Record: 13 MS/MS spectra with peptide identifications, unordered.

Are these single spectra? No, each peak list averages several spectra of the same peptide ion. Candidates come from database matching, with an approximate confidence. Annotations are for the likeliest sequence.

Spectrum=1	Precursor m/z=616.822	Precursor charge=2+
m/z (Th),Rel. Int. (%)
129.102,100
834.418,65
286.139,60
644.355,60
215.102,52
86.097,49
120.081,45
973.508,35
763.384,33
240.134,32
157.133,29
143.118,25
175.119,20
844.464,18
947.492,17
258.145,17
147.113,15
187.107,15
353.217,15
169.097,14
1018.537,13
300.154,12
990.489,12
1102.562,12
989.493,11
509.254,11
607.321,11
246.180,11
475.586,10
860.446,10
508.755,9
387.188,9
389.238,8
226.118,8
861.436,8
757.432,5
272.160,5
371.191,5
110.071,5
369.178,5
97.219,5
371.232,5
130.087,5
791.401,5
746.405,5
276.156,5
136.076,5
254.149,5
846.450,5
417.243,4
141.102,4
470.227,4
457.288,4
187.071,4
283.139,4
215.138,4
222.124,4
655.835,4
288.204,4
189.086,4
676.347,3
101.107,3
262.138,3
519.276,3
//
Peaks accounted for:
m/z 129.10: y1-H2O+
m/z 834.42: y8+
m/z 286.14: b3+
m/z 215.10: b2+
m/z 86.10: imm L/I
m/z 763.38: y7+
m/z 947.49: y9+
m/z 258.15: a3+
m/z 147.11: y1+
m/z 187.11: a2+
m/z 1018.54: y10+
m/z 300.15: internal-DAL
m/z 389.24: y3+
m/z 272.16: internal-LAS
m/z 371.19: internal-DALA
m/z 371.23: y3-H2O+
m/z 130.09: y1-NH3+
m/z 276.16: y2+
m/z 254.15: internal-LAS-H2O
m/z 676.35: y6+
m/z 101.11: imm K
Peptide: VDALASSAEIEK, high, 99%
Elemental formula: C52H89N13O21 | Source protein: Protease 4 (sppA, P08395) | Protein positions: 282-293 | Species: Escherichia coli

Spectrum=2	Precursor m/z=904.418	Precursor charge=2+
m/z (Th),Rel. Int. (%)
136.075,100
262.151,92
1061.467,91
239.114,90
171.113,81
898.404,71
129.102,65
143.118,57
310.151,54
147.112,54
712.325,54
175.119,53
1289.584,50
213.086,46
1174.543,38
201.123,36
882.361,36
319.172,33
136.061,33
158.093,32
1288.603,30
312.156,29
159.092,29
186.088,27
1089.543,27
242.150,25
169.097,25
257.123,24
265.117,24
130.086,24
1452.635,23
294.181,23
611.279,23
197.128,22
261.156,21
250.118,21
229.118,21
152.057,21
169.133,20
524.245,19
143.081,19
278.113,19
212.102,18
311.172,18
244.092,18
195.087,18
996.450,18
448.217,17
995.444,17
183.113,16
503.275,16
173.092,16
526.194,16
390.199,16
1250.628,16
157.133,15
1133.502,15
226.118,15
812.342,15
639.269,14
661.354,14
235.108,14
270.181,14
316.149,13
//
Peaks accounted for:
m/z 136.08: imm Y
m/z 1061.47: y8+
m/z 171.11: b2+
m/z 898.40: y7+
m/z 143.12: a2+
m/z 712.33: y6+
m/z 175.12: y1+
m/z 1289.58: y10+
m/z 1174.54: y9+
m/z 319.17: y3+
m/z 158.09: y1-NH3+
m/z 159.09: imm W
m/z 242.15: b3+
m/z 257.12: internal-AAN
m/z 1452.64: y11+
m/z 611.28: y5+
m/z 448.22: y4+
Peptide: VAANYN[+0.9840]LYWTYESGR, fairly high, 95%
Elemental formula: C83H114N20O26

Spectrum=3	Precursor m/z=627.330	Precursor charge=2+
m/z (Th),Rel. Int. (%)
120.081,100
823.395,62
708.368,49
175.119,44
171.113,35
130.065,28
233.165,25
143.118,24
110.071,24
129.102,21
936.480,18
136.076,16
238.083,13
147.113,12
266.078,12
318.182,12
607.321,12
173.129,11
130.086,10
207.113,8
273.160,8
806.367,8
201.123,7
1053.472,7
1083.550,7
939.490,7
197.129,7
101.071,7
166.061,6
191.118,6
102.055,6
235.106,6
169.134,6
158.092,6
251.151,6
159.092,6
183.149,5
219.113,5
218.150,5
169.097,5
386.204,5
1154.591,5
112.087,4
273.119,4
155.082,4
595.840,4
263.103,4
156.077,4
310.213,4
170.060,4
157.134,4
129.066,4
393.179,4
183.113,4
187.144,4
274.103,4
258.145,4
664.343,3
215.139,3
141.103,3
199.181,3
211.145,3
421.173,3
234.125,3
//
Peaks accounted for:
m/z 120.08: imm F
m/z 823.40: y7+
m/z 708.37: y6+
m/z 175.12: y1+
m/z 171.11: b2+
m/z 143.12: a2+
m/z 936.48: y8+
m/z 318.18: b3+
m/z 607.32: y5+
m/z 806.37: y7-NH3+
m/z 1083.55: y9+
m/z 191.12: internal-AF-CO
m/z 158.09: y1-NH3+
m/z 219.11: internal-AF
m/z 386.20: y3-NH3+
m/z 1154.59: y10+
m/z 112.09: imm R-NH3
m/z 273.12: y2-NH3+
m/z 274.10: internal-N[+0.9840]TG
m/z 421.17: internal-N[+0.9840]TGF
Peptide: VAFIN[+0.9840]TGFLDR, high, 99%
Elemental formula: C58H88N14O17 | Source protein: Malate synthase G (glcB, P37330) | Protein positions: 446-456 | Species: Escherichia coli

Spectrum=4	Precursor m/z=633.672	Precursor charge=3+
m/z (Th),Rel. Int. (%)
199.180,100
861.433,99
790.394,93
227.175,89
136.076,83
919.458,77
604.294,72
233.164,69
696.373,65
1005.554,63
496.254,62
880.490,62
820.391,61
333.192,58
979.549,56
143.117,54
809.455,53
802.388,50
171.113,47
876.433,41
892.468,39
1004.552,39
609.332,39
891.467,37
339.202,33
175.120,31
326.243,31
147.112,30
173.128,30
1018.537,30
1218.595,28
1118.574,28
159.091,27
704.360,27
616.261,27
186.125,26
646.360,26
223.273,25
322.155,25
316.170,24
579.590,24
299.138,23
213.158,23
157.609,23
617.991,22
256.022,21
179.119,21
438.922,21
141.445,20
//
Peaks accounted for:
m/z 136.08: imm Y
m/z 696.37: y5+
m/z 496.25: y3+
m/z 880.49: y7+
m/z 333.19: y2+
m/z 979.55: y8+
m/z 809.46: y6+
m/z 609.33: y4+
m/z 891.47: y15-H2O++
m/z 147.11: y1+
m/z 159.09: imm W
m/z 316.17: y2-NH3+
Peptide: VN[+0.9840]REGYTVVALSLYWK, high, 98%
Elemental formula: C89H135N21O25 | Source protein: SsrA-binding protein (smpB, P0A832) | Protein positions: 104-119 | Species: Escherichia coli

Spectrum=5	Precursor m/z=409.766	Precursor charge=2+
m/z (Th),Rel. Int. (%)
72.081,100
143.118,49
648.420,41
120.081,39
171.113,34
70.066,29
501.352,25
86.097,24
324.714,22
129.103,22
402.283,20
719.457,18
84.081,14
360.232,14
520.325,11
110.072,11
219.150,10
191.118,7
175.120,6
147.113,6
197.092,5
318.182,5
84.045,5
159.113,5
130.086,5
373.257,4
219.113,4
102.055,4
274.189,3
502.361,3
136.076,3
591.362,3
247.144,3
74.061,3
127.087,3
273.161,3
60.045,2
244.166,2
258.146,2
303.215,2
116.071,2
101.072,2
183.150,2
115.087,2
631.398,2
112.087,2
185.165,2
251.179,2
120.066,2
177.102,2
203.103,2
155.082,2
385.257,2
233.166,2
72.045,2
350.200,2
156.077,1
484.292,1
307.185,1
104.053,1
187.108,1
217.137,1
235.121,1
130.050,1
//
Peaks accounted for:
m/z 72.08: imm V
m/z 143.12: a2+
m/z 648.42: y5+
m/z 120.08: imm F
m/z 171.11: b2+
m/z 501.35: y4+
m/z 324.71: y5++
m/z 129.10: y1-H2O+
m/z 402.28: y3+
m/z 719.46: y6+
m/z 84.08: imm K-NH3
m/z 360.23: y6++
m/z 219.15: internal-FV-CO
m/z 191.12: internal-AF-CO
m/z 147.11: y1+
m/z 318.18: b3+
m/z 130.09: y1-NH3+
m/z 219.11: internal-AF
m/z 502.36: y4+ isotope
m/z 247.14: internal-FV
m/z 303.22: y2+
m/z 631.40: y5-NH3+
m/z 112.09: imm R-NH3
m/z 251.18: y4++
m/z 385.26: y3-NH3+
Peptide: VAFVVRK, high, 99%
Elemental formula: C39H67N11O8 | Source protein: Acyl-CoA thioester hydrolase YbgC (ybgC, P0A8Z3) | Protein positions: 55-61 | Species: Escherichia coli

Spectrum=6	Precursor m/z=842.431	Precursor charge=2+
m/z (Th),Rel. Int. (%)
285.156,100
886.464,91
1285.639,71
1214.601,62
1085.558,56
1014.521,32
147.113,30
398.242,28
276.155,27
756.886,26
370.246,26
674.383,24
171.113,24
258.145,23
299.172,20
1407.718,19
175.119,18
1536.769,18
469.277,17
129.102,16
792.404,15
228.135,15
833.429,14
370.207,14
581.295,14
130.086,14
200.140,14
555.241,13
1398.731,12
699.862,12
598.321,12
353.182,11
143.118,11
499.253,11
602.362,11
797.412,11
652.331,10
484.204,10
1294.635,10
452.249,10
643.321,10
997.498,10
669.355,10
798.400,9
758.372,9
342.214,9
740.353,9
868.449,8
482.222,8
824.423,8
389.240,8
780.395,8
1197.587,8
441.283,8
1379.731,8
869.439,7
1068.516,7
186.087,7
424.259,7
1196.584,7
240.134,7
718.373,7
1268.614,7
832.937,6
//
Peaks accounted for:
m/z 886.46: y7+
m/z 1285.64: y11+
m/z 1214.60: y10+
m/z 1085.56: y9+
m/z 1014.52: y8+
m/z 147.11: y1+
m/z 276.16: y2+
m/z 674.38: y5+
m/z 171.11: b2+
m/z 258.15: a3+
m/z 129.10: y1-H2O+
m/z 833.43: p-H2O++
m/z 581.30: b6-H2O+
m/z 130.09: y1-NH3+
m/z 1398.73: y12+
m/z 699.86: y12++
m/z 143.12: a2+
m/z 499.25: y8-NH3++
m/z 652.33: b7-H2O+
m/z 452.25: b5-H2O+
m/z 643.32: y11++
m/z 997.50: y8-NH3+
m/z 798.40: b8+
m/z 740.35: internal-PDREIE
m/z 868.45: y7-H2O+
m/z 389.24: y3+
m/z 780.40: b8-H2O+
m/z 1197.59: y10-H2O+ isotope
m/z 869.44: y7-NH3+
m/z 1196.58: y10-H2O+
m/z 1268.61: y11-NH3+
Peptide: VAN[+0.9840]LAEAQPDREIEK, high, 99%
Elemental formula: C71H118N20O27 | Source protein: Glycine--tRNA ligase beta subunit (glyS, P00961) | Protein positions: 58-72 | Species: Escherichia coli

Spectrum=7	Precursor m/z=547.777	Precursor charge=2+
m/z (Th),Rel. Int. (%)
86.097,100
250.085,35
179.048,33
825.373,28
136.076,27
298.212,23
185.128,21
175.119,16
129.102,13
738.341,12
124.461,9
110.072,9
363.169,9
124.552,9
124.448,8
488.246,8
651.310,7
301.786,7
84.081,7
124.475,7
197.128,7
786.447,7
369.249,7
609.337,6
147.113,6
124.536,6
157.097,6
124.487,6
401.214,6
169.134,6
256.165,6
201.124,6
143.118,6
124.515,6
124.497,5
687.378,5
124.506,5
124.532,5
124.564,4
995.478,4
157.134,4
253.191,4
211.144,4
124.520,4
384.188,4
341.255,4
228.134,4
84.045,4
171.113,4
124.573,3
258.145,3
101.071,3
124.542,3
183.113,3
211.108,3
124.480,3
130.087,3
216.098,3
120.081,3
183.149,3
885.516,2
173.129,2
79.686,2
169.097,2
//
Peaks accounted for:
m/z 86.10: imm L/I
m/z 825.37: y7+
m/z 136.08: imm Y
m/z 175.12: y1+
m/z 129.10: a2+
m/z 738.34: y6+
m/z 488.25: y4+
m/z 651.31: y5+
m/z 157.10: b2+
m/z 401.21: y3+
m/z 995.48: y9+
m/z 384.19: y3-NH3+
m/z 84.05: imm E-H2O
m/z 258.15: internal-GIS
Peptide: VGISSYSPER, high, 99%
Elemental formula: C47H75N13O17 | Source protein: L-glyceraldehyde 3-phosphate reductase (gpr, Q46851) | Protein positions: 165-174 | Species: Escherichia coli

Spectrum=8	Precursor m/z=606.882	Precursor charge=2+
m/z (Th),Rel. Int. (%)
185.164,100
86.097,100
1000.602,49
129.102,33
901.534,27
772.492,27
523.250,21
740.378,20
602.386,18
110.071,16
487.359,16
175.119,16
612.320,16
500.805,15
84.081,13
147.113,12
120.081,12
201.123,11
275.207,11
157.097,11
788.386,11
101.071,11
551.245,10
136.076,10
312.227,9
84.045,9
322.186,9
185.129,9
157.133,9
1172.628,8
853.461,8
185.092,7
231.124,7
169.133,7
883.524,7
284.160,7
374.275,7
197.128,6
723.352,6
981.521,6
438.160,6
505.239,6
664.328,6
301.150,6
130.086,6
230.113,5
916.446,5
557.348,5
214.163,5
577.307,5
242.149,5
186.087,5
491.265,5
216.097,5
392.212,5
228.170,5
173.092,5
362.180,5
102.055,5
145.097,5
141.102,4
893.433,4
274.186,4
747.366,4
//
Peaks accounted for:
m/z 185.16: a2+
m/z 86.10: imm L/I
m/z 1000.60: y9+
m/z 129.10: y1-H2O+
m/z 901.53: y8+
m/z 772.49: y7+
m/z 602.39: y5+
m/z 487.36: y4+
m/z 500.81: y9++
m/z 84.08: imm K-NH3
m/z 147.11: y1+
m/z 275.21: y2+
m/z 312.23: b3+
m/z 84.05: imm E-H2O
m/z 883.52: y8-H2O+
m/z 374.28: y3+
m/z 130.09: y1-NH3+
m/z 557.35: y10++
m/z 228.17: internal-VK
m/z 102.06: imm E
Peptide: VIVEGIN[+0.9840]LVKK, high, 99%
Elemental formula: C56H101N13O16 | Source protein: Large ribosomal subunit protein uL24 (rplX, P60624) | Protein positions: 34-44 | Species: Escherichia coli

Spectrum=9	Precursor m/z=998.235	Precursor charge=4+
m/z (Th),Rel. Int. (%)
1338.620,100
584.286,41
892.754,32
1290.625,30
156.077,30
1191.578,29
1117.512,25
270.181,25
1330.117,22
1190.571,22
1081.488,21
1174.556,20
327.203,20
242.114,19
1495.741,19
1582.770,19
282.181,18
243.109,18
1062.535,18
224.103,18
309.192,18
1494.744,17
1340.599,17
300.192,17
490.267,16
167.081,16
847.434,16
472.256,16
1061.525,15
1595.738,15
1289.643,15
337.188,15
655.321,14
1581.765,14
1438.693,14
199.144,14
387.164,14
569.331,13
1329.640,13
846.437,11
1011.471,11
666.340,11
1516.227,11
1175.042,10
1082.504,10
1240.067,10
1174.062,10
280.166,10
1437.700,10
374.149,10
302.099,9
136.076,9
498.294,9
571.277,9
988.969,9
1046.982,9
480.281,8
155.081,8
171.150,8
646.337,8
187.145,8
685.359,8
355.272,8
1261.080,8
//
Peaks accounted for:
m/z 1338.62: y25++
m/z 584.29: y5+
m/z 892.75: y25+++
m/z 156.08: y1+
m/z 1117.51: y21++
m/z 270.18: b3+
m/z 1330.12: y25-NH3++
m/z 1081.49: y10+
m/z 1174.56: y22++ isotope
m/z 242.11: internal-GPS
m/z 282.18: internal-API
m/z 243.11: y2+
m/z 224.10: internal-GPS-H2O
m/z 655.32: y6+
m/z 1438.69: y27++
m/z 569.33: b6+
m/z 666.34: b7-H2O+
m/z 1175.04: y22++ 2nd isotope
m/z 1082.50: y10+ isotope
m/z 1174.06: y22++
m/z 374.15: y3+
m/z 302.10: internal-DAD
m/z 136.08: imm Y
m/z 498.29: b5+
m/z 988.97: y18++
m/z 480.28: b5-H2O+
m/z 155.08: internal-GP
Peptide: VGILDADIYGPSIPTMLGAENQRPTSPDGTHMAPIMSH, fairly high, 90%
Elemental formula: C172H273N47O56S3 | Source protein: Iron-sulfur cluster carrier protein (mrp, P0AF08) | Protein positions: 139-176 | Species: Escherichia coli

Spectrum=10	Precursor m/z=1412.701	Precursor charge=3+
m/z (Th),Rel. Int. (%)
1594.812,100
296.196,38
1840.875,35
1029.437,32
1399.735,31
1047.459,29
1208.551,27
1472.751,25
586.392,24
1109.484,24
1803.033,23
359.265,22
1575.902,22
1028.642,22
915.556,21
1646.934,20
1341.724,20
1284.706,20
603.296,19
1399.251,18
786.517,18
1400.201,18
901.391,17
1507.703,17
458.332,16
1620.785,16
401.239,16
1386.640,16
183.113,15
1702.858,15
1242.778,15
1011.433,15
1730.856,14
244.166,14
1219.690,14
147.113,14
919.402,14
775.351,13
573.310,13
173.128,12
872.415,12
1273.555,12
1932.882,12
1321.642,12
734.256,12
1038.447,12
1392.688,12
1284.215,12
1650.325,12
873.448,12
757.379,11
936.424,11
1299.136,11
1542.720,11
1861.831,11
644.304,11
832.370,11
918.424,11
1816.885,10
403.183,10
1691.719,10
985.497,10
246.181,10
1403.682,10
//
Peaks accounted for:
m/z 296.20: b3-H2O+
m/z 1029.44: b11-H2O+
m/z 1399.74: y26++
m/z 1047.46: b11+
m/z 1208.55: b23-H2O++
m/z 586.39: y5+
m/z 1803.03: y17+
m/z 359.27: y3+
m/z 1575.90: y14+
m/z 1028.64: y9+
m/z 915.56: y8+
m/z 1646.93: y15+
m/z 1284.71: y24++
m/z 603.30: b6+
m/z 786.52: y7+
m/z 901.39: b10-H2O+
m/z 458.33: y4+
m/z 401.24: b4+
m/z 183.11: b2-H2O+
m/z 1702.86: y31++
m/z 1242.78: y11+
m/z 147.11: y1+
m/z 919.40: b10+
m/z 775.35: b8+
m/z 173.13: a2+
m/z 1273.56: b13-H2O+
m/z 1650.33: y30-H2O++
m/z 832.37: b9+
m/z 1816.89: b35-H2O++
m/z 403.18: internal-LSSD
m/z 246.18: y2+
Peptide: VTLSSDGN[+0.9840]GSQPFFDDEGN[+0.9840]LTHIGVAGFETLLETVQVLVK, fairly high, 95%
Elemental formula: C188H291N45O66 | Source protein: Isoaspartyl dipeptidase (iadA, P39377) | Protein positions: 280-319 | Species: Escherichia coli

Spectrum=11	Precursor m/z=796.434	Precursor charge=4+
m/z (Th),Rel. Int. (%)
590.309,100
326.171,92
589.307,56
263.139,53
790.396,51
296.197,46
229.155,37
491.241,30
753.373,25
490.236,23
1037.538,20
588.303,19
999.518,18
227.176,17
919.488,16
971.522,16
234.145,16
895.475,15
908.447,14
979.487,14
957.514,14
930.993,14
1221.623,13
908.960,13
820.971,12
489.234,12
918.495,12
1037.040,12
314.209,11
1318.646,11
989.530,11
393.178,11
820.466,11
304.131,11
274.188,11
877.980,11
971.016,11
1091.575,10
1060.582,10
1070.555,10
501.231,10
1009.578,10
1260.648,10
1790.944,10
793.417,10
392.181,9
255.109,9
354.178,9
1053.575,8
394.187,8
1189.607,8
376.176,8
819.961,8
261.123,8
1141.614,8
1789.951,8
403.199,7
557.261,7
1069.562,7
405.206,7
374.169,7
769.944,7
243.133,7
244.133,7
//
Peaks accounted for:
m/z 790.40: y8+
m/z 296.20: b3-H2O+
m/z 999.52: y20++
m/z 919.49: y28+++
m/z 971.52: y10-H2O+
m/z 234.15: y2+
m/z 895.48: y18++
m/z 930.99: y19++
m/z 918.50: y9+
m/z 314.21: b3+
m/z 989.53: y10+
m/z 304.13: internal-TMA
m/z 1091.58: y22++
m/z 1060.58: y11+
m/z 1260.65: y13+
m/z 1790.94: y18+ isotope
m/z 1189.61: y12+
m/z 1789.95: y18+
m/z 403.20: internal-TMAV
m/z 557.26: internal-PATTAD
Peptide: VTLLATTMAVALHAPITFAAEAAKPATTADSK, fairly high, 90%
Elemental formula: C142H236N36O44S

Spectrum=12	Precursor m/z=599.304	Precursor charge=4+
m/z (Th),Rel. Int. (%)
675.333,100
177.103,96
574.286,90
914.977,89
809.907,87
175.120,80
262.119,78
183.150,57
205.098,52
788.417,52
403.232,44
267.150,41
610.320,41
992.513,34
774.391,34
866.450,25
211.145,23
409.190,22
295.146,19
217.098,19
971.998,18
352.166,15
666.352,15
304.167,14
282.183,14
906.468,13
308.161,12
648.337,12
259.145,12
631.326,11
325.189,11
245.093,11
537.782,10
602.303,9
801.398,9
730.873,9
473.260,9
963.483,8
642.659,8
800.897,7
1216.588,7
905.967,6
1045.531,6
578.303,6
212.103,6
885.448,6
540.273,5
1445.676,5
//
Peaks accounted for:
m/z 914.98: y16++
m/z 809.91: y14++
m/z 175.12: y1+
m/z 403.23: y3+
m/z 610.32: y16+++
m/z 774.39: y13++
m/z 866.45: y15++
m/z 352.17: internal-GFF
m/z 666.35: y11++
m/z 304.17: b3+
m/z 282.18: internal-PIA
m/z 906.47: y16-NH3++
m/z 537.78: y9++
m/z 602.30: y10++
m/z 801.40: y14-NH3++
m/z 730.87: y12++
m/z 473.26: y8++
m/z 963.48: y17-H2O++
m/z 800.90: y14-H2O++
m/z 905.97: y16-H2O++
m/z 540.27: y14+++
Peptide: VGFFN[+0.9840]PIASEKEEGTRLDLDR, high, 99%
Elemental formula: C105H164N28O36 | Source protein: Small ribosomal subunit protein bS16 (rpsP, P0A7T3) | Protein positions: 36-56 | Species: Escherichia coli

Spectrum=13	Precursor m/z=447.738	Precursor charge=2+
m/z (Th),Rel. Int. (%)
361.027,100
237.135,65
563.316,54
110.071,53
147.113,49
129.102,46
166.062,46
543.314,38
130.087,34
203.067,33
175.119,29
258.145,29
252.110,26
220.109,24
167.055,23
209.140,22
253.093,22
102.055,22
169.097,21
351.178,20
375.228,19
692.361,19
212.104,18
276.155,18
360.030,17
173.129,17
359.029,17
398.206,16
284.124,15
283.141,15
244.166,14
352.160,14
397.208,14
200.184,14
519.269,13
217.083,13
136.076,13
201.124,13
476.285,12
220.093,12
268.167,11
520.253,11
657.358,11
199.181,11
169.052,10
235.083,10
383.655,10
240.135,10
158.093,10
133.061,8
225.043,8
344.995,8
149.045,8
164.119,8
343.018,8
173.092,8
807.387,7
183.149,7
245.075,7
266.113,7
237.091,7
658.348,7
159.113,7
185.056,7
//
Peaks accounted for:
m/z 237.14: b2+
m/z 110.07: imm H
m/z 147.11: y1+
m/z 129.10: y1-H2O+
m/z 543.31: y5+
m/z 130.09: y1-NH3+
m/z 258.15: y2-H2O+
m/z 209.14: a2+
m/z 102.06: imm E
m/z 375.23: y3+
m/z 276.16: y2+
m/z 398.21: y7++
m/z 284.12: internal-N[+0.9840]PA
m/z 352.16: b3+
m/z 397.21: internal-PAVE
m/z 268.17: internal-PAV
m/z 520.25: b5+
m/z 658.35: y6+
Peptide: VHN[+0.9840]PAVEK, high, 99%
Elemental formula: C39H63N11O13 | Source protein: 5-methyltetrahydropteroyltriglutamate--homocysteine methyltransferase (metE, P25665) | Protein positions: 387-394 | Species: Escherichia coli

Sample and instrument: The analysed material came from Escherichia coli. Fragmentation mode: HCD.